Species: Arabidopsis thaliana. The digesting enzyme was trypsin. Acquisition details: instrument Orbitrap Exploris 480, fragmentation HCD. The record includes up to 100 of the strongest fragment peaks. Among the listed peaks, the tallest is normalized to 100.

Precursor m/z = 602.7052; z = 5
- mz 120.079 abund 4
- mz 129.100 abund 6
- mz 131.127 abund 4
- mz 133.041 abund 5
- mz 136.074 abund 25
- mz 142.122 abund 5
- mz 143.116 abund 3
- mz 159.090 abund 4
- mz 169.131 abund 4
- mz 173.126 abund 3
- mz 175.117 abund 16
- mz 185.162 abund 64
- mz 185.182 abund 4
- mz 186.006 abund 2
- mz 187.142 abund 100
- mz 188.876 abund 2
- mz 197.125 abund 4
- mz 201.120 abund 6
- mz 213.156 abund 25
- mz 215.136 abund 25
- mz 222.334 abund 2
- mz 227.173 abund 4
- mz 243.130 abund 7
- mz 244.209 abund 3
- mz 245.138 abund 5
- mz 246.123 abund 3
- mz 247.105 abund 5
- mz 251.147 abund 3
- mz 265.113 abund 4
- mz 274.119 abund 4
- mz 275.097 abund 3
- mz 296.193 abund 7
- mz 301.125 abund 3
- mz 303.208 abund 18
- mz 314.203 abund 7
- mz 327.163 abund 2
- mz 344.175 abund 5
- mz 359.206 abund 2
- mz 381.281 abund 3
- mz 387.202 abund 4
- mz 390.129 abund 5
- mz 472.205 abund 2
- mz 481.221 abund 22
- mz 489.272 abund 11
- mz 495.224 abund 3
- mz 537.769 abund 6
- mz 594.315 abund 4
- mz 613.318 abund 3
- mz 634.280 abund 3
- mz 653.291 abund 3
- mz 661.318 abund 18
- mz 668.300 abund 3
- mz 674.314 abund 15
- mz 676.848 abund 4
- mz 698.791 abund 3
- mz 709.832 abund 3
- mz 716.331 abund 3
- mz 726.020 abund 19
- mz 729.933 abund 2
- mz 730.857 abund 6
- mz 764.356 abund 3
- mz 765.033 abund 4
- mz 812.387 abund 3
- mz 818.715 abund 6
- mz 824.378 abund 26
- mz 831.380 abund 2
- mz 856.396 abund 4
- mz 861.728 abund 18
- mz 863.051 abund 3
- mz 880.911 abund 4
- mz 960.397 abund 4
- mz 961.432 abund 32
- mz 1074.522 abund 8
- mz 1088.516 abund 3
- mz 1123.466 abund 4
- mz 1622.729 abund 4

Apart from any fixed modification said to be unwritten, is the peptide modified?
Yes, it carries carbamidomethylation on C15.

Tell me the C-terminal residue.
R, that is, arginine.

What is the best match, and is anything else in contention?
IVTIEYDPNRNAYIC(cam)LIHYGDGEKR (firm)

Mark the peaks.
ion	m/z
C(cam) immonium	133.04
Y immonium	136.07
internal-VT-CO	173.13
y(1)	175.12
a(2)	185.16
internal-TI-CO	187.14
internal-TI-H2O	197.13
internal-VT	201.12
b(2)	213.16
internal-TI	215.14
internal-LI	227.17
internal-IE	243.13
y(4)^2	245.14
internal-IC(cam)-CO	246.12
internal-IH	251.15
internal-IC(cam)	274.12
b(3)-H2O	296.19
internal-HY	301.13
y(2)	303.21
b(3)	314.20
internal-TIE	344.18
internal-IC(cam)L	387.20
y(8)^2	481.22
y(4)	489.27
y(9)^2	537.77
y(6)	661.32
y(11)^2	674.31
y(18)^3	726.02
y(12)^2	730.86
y(19)^3	764.36
y(13)^2	812.39
y(20)^3	818.72
y(7)	824.38
y(21)^3	861.73
y(8)	961.43
y(9)	1074.52
y(18)^2	1088.52

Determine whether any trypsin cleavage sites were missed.
2 in total, after R10 and K24.

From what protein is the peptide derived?
Large ribosomal subunit protein uL2cz/uL2cy (rpl2-A, P56791), residues 76 to 100; the same sequence is also encoded elsewhere (other genes: 1).